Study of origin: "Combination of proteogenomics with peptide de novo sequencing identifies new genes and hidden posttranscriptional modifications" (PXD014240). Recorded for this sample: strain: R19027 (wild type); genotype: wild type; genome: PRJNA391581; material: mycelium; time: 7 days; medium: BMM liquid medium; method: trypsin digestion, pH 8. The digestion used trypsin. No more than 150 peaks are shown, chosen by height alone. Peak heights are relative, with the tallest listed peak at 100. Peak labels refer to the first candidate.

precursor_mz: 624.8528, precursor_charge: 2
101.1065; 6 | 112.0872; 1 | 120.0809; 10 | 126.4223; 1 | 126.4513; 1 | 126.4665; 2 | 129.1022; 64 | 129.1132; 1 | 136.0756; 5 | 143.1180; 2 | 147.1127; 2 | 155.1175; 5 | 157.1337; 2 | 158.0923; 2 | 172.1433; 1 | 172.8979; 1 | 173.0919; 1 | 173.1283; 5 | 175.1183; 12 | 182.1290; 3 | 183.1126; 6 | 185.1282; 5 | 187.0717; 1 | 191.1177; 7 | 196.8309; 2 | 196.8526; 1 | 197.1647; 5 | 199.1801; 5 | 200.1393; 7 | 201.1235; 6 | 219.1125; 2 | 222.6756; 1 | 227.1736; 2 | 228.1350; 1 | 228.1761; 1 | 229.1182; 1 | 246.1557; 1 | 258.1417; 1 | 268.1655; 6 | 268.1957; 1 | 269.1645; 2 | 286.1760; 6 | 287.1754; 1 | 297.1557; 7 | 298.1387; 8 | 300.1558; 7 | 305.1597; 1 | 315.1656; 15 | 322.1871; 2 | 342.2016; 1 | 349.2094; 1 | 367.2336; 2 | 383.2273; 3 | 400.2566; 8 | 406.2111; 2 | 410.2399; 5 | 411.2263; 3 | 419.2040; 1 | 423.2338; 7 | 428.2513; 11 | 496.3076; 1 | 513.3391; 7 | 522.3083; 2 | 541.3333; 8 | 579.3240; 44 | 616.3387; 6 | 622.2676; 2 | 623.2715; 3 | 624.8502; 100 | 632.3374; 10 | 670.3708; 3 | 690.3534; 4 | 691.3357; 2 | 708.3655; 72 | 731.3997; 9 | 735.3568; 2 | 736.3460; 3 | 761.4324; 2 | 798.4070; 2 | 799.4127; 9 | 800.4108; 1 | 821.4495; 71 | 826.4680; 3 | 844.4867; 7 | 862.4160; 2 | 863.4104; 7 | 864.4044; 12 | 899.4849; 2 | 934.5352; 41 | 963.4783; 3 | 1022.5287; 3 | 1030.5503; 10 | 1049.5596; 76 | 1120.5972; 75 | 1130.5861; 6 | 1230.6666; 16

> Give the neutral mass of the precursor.
1247.691 Da, i.e. (m/z − 1.00728) × 2.

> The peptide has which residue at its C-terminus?
The residue is arginine (R).

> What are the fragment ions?
y1 +R = 175.1183, y2 +F = 322.1871, y3 +T = 423.2338, y5 +GV = 579.3240, y6 +E = 708.3655, y7 +L = 821.4495, y7++ = 411.2263, y8 +L = 934.5352, y9 +D = 1049.5596, y10 +A = 1120.5972, b2 +KA = 200.1393, b3 +D = 315.1656, b4 +L = 428.2513, b5 +L = 541.3333, b6 +E = 670.3708, b8 +GV = 826.4680, y1-NH3 = 158.0923, y2-NH3 = 305.1597, y3-NH3 = 406.2111, y6-H2O = 690.3534, y6-NH3 = 691.3357, b2-H2O = 182.1290, b2-NH3 = 183.1126, b3-H2O = 297.1557, b3-NH3 = 298.1387, b4-H2O = 410.2399, a1 = 101.1065, a2 = 172.1433, a4 = 400.2566, a5 = 513.3391, prec-NH3++ = 616.3387, prec++ = 624.8502, int VT-CO = 173.1283, int AD = 187.0717, int LL-CO = 199.1801, int VT = 201.1235, int LL = 227.1736, int DL = 229.1182, int ADL = 300.1558, int DLL = 342.2016, imm. R-NH3 = 112.0872, imm. F = 120.0809, imm. R = 129.1132

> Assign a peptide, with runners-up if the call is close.
KADLLEGVTFR
Assignment confidence: 0.99
Not ruled out: n/a

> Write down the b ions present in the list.
b2, b3, b4, b5, b6 and b8.